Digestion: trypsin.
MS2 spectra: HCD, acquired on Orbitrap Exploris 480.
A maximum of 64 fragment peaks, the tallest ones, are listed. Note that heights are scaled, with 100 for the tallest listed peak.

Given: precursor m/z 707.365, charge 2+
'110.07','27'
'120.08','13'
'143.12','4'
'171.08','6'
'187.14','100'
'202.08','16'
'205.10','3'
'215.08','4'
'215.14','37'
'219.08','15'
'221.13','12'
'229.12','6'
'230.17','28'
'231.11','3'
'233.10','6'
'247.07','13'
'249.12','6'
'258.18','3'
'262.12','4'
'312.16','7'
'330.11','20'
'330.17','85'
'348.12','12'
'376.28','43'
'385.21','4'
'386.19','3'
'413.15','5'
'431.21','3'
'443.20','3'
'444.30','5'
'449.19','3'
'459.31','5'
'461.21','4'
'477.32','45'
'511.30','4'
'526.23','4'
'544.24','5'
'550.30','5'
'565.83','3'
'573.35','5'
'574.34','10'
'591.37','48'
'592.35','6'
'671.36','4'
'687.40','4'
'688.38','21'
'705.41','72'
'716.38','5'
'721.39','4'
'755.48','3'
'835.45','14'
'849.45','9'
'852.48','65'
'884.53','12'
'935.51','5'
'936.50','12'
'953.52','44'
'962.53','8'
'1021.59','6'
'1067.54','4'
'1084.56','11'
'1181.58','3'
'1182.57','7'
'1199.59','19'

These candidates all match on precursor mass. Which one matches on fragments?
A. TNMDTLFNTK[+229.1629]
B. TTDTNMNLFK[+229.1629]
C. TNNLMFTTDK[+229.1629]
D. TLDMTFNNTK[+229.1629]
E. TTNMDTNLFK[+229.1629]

D, sequence TLDMTFNNTK[+229.1629].

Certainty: high
Explained peaks:
F immonium	120.08
a(2)	187.14
int MT-CO	205.10
int MT-H2O	215.08
b(2)	215.14
int DM-CO	219.08
int TF-CO	221.13
int LD	229.12
tag ion	230.17
int TF-H2O	231.11
int MT	233.10
int DM	247.07
int TF	249.12
int FN	262.12
b(3)-H2O	312.16
int DMT-H2O	330.11
b(3)	330.17
int DMT	348.12
y(1)	376.28
b(4)-H2O	443.20
y(2)-H2O	459.31
b(4)	461.21
y(2)	477.32
b(5)-H2O	544.24
y(3)-H2O	573.35
y(3)-NH3	574.34
y(3)	591.37
y(4)-H2O	687.40
y(4)-NH3	688.38
y(4)	705.41
y(5)-NH3	835.45
y(5)	852.48
y(6)-H2O	935.51
y(6)-NH3	936.50
y(6)	953.52
y(7)-NH3	1067.54
y(7)	1084.56
y(8)-H2O	1181.58
y(8)-NH3	1182.57
y(8)	1199.59